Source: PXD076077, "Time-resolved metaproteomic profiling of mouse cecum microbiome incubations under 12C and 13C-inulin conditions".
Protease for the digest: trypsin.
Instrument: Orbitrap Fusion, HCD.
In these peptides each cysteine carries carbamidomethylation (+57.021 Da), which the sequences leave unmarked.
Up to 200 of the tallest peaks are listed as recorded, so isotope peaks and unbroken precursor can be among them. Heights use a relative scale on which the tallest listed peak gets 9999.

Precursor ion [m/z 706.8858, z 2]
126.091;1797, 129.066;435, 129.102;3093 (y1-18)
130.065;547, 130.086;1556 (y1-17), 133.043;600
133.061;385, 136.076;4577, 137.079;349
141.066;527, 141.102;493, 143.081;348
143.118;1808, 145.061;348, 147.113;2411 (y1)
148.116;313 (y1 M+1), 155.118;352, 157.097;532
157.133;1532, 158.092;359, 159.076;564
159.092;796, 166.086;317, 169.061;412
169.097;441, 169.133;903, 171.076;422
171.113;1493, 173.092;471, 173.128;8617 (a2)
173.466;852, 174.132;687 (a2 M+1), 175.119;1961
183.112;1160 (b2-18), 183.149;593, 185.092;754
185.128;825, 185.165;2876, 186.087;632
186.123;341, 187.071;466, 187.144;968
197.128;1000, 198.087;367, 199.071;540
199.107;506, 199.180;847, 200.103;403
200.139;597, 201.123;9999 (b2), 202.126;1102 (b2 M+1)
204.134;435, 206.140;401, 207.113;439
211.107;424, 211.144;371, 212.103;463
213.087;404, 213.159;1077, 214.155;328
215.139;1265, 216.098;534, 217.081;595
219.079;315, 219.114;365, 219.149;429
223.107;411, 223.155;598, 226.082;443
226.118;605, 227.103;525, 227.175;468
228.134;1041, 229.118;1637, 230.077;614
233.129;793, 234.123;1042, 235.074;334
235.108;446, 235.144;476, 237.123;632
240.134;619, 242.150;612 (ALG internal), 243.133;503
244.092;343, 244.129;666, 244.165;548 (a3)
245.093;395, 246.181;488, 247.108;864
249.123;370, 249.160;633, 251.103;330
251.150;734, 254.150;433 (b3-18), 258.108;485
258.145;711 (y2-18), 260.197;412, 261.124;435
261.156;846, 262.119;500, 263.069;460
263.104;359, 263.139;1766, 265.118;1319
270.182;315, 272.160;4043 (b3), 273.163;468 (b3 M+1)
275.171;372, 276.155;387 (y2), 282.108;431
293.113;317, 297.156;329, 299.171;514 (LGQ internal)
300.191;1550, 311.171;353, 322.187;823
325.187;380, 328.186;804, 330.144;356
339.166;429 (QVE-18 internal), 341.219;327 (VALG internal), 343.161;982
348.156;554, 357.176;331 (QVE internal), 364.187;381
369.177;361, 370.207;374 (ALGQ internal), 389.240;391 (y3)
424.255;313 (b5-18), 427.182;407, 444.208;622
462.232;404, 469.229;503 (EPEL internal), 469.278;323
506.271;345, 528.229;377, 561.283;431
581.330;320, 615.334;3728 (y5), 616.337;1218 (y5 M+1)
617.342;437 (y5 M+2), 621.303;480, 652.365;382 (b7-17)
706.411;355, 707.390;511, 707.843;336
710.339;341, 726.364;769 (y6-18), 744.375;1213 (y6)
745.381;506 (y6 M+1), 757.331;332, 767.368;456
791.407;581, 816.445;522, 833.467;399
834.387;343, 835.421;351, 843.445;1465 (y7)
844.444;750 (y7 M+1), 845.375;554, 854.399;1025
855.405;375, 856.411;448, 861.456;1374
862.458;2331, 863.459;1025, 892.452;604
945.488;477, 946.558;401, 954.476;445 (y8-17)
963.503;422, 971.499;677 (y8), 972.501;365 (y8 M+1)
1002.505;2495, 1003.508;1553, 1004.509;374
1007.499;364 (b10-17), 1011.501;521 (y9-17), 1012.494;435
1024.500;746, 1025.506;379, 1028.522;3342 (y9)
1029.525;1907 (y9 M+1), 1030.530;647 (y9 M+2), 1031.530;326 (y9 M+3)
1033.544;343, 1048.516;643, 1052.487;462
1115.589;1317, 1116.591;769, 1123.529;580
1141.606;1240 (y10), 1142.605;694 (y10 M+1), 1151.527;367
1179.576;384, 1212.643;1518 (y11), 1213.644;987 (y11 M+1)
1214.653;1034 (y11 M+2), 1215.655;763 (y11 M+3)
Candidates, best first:
* TVALGQVEPELEK 0.99
Modifications: none
Molecular formula: C62H105N15O22
Error: +0.8 ppm
Share of listed intensity explained: 39%
Bond coverage: 10 of 12
Order not shown by the fragments: T1-V2, P9-E10